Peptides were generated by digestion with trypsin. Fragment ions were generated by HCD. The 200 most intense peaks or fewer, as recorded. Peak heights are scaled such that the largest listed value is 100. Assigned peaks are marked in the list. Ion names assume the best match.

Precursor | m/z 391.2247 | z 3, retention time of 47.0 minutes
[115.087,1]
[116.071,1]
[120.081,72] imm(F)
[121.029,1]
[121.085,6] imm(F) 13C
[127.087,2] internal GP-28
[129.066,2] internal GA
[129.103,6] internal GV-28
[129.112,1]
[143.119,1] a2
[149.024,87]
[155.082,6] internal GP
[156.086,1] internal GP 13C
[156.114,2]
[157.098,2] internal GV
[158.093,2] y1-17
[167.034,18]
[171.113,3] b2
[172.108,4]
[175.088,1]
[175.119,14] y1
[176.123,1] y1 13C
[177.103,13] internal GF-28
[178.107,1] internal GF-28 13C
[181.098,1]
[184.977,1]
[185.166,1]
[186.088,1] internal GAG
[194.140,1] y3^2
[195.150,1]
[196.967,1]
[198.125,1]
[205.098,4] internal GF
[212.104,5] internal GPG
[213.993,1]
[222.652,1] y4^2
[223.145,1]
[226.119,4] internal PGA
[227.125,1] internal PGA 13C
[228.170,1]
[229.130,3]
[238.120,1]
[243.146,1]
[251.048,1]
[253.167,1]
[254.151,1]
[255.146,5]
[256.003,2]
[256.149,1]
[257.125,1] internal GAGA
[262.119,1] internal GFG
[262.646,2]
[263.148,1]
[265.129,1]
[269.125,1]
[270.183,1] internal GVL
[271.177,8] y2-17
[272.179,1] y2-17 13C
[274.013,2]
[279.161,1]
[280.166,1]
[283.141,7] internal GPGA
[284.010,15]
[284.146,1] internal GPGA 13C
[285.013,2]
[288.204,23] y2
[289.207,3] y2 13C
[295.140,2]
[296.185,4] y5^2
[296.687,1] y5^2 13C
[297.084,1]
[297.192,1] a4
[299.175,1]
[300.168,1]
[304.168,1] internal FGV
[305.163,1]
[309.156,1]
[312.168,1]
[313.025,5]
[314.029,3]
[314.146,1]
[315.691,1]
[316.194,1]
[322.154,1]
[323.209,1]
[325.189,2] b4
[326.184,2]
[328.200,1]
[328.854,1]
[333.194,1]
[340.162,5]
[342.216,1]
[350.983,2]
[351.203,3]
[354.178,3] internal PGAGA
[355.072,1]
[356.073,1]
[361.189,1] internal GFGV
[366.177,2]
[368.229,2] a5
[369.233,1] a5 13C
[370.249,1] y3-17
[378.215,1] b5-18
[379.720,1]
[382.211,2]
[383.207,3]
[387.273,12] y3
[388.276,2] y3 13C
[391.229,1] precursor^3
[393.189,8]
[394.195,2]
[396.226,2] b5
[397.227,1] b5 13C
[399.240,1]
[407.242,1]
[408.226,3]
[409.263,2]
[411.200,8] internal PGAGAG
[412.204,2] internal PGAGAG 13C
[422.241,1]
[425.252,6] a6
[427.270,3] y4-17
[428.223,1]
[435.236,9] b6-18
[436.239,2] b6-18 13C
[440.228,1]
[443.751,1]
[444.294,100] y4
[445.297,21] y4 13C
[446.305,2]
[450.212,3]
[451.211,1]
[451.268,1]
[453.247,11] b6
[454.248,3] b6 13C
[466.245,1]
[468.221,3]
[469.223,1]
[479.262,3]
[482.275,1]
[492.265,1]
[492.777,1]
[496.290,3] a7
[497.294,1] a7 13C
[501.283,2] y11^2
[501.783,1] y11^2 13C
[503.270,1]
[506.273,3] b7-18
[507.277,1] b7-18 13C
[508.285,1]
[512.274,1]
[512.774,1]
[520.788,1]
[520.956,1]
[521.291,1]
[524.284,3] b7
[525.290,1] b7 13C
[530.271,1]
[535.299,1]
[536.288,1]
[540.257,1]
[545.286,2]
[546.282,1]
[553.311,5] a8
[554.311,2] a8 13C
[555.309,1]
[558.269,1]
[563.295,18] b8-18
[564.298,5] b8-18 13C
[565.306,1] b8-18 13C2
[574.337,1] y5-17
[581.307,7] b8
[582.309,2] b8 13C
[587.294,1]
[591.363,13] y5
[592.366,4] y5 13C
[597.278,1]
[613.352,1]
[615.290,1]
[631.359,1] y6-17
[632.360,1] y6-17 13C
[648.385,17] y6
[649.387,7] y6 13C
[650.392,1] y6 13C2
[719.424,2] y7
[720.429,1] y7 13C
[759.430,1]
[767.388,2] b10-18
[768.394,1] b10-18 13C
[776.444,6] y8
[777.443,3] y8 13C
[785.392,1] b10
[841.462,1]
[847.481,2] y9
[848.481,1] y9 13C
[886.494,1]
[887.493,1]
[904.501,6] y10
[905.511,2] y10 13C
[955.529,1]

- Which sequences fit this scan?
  {"LGPGAGAGFGVLR": "very strong, 99%"}

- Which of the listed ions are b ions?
  b2, b4, b5, b6, b7, b8 and b10.